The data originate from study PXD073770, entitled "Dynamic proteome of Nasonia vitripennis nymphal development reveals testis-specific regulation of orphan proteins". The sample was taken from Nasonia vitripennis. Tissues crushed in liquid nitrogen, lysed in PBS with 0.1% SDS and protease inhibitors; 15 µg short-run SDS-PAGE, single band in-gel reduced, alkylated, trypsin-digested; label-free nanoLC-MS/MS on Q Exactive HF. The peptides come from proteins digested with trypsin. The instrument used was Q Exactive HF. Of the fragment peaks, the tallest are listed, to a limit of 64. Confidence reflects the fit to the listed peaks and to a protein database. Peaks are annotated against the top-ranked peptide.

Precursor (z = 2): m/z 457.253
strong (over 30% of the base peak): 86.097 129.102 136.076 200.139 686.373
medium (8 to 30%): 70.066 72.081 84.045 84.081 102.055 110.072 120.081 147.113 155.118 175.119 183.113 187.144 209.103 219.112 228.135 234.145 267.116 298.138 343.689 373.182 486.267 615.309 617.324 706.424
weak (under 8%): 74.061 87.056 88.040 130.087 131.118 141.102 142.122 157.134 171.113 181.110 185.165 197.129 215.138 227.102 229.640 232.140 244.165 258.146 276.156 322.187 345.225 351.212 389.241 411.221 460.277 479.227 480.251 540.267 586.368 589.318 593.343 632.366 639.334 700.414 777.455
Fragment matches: y1 = 147.113, y2 = 276.156, y3 = 389.241, y4 = 460.277, y5 = 589.318, y6 = 686.373, y6^2 = 343.689, b2 = 228.135, y1-H2O = 129.102, y1-NH3 = 130.087, y2-H2O = 258.146, a1 = 87.056, a2 = 200.139, int(PEA) = 298.138, int(LPEA) = 411.221, int(PEAIE) = 540.267, Imm-P = 70.066, Imm-E-H2O = 84.045, Imm-K-NH3 = 84.081, Imm-L/I = 86.097, Imm-E = 102.055
Suggested sequence: NLPEAIEK, 99%
Molecular formula: C40H68N10O14
Matched intensity: 51%
Backbone bonds with an ion: 6 of 7
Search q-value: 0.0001
Measured neutral mass: 912.491 Da
Residues the ladder does not order: N1-L2